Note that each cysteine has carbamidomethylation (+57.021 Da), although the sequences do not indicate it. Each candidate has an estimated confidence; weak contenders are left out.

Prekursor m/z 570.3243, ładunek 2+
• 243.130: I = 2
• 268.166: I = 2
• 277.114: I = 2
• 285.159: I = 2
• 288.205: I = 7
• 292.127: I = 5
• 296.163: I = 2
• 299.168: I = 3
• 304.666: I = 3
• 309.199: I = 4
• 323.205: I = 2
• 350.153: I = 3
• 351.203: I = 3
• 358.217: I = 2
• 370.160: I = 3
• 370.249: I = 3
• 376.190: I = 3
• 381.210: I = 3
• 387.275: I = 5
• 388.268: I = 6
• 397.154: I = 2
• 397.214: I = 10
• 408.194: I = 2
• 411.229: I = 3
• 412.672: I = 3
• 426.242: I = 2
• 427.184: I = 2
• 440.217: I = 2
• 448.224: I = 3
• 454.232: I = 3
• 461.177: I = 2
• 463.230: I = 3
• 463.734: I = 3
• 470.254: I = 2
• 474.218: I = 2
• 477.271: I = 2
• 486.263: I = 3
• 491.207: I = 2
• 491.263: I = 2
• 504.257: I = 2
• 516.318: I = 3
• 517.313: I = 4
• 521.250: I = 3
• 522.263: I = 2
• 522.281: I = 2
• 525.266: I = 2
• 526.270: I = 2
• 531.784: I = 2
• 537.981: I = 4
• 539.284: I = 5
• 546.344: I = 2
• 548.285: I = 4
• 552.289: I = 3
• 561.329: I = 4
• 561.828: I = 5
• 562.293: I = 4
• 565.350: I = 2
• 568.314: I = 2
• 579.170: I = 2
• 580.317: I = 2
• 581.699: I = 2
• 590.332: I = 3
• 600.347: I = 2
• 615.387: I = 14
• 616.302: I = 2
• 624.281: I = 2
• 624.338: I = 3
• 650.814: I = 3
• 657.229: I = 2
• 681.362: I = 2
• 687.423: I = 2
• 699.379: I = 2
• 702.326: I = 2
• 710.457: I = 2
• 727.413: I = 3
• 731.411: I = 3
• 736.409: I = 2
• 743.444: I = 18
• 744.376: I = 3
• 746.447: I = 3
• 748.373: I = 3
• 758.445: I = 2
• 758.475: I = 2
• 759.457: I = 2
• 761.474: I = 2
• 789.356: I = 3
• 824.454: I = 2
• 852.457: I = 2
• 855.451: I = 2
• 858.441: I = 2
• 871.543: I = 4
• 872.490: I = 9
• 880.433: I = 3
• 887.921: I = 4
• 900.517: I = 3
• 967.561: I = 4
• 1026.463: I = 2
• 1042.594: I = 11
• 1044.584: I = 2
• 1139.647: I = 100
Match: PGLEQVEVIR [firm]
Matched intensity: 49%
Protein: tRNA uridine 5-carboxymethylaminomethyl modification enzyme MnmG (mnmG, B8GW33)
Protein's organism: Caulobacter vibrioides
Neutral mass: 1138.634 Da
Specificity: one end was not made by the enzyme
Ions assigned:
- 268.166: b3
- 288.205: y2
- 370.249: y3-NH3
- 387.275: y3
- 397.214: b4
- 516.318: y4
- 525.266: b5
- 561.329: prec-H2O 2+
- 561.828: prec-H2O 2+ iso1
- 615.387: y5
- 624.338: b6
- 743.444: y6
- 824.454: a8
- 852.457: b8
- 855.451: y7-NH3
- 872.490: y7
- 967.561: y8-H2O
- 1042.594: y9
- 1139.647: prec

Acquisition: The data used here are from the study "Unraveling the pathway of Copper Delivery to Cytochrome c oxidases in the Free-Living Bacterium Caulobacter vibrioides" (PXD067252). Sample source (organism): Caulobacter vibrioides NA1000. Sample details: strain: NA1000; material: whole cells. Proteolysis: trypsin. Measured on timsTOF Pro.